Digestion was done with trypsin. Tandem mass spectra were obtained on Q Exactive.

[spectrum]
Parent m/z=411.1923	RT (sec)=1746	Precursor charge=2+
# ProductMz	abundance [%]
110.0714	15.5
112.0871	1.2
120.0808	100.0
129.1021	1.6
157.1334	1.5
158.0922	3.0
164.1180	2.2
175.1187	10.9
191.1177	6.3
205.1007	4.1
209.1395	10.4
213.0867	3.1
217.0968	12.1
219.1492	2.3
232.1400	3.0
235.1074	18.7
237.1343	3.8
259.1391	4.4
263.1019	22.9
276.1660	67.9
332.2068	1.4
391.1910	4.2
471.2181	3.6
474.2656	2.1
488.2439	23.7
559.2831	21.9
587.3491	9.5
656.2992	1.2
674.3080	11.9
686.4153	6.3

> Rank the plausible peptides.
FDAPDTR, 99%

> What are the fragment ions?
175.1187,y1
276.1660,y2
391.1910,y3
488.2439,y4
559.2831,y5
674.3080,y6
263.1019,b2
158.0922,y1-NH3
259.1391,y2-NH3
471.2181,y4-NH3
656.2992,y6-H2O
235.1074,a2
213.0867,internal PD
112.0871,imm(R-NH3)
120.0808,imm(F)

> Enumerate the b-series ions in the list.
b2.

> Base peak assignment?
Assignment for m/z 120.0808: imm(F), i.e. the immonium ion of phenylalanine.